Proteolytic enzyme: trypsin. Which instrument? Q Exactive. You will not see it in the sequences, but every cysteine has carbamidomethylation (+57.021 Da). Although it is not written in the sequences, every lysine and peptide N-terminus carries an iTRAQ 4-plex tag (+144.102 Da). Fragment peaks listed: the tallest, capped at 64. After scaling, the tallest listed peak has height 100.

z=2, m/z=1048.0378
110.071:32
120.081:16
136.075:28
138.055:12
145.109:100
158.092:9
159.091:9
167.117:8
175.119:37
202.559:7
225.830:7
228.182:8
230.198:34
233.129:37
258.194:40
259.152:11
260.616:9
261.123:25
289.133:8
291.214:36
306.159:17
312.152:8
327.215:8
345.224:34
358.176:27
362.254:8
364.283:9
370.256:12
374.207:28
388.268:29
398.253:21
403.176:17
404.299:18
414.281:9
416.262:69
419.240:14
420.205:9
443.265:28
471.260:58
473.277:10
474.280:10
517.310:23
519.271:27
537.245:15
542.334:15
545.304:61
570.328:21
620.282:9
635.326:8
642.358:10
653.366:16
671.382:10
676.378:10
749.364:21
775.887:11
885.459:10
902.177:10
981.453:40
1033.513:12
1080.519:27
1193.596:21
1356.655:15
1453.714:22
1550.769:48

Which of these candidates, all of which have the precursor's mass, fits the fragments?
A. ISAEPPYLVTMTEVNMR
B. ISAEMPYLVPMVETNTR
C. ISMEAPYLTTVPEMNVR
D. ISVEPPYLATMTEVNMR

Answer: A (ISAEPPYLVTMTEVNMR).

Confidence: 0.99
Ion assignments: [(175.119, "y(1)"), (306.159, "y(2)"), (420.205, "y(3)"), (519.271, "y(4)"), (749.364, "y(6)"), (981.453, "y(8)"), (1080.519, "y(9)"), (1193.596, "y(10)"), (1356.655, "y(11)"), (1453.714, "y(12)"), (1550.769, "y(13)"), (775.887, "y(13)^2"), (258.194, "b(1)"), (345.224, "b(2)"), (416.262, "b(3)"), (545.304, "b(4)"), (642.358, "b(5)"), (158.092, "y(1)-17"), (289.133, "y(2)-17"), (403.176, "y(3)-17"), (327.215, "b(2)-18"), (398.253, "b(3)-18"), (230.198, "a(1)"), (388.268, "a(3)"), (517.310, "a(4)"), (233.129, "int. PY-28"), (261.123, "int. PY"), (358.176, "int. PPY"), (374.207, "int. PYL"), (471.260, "int. PPYL"), (473.277, "int. PYLV"), (570.328, "int. PPYLV"), (136.075, "imm Y"), (145.109, "whole tag")]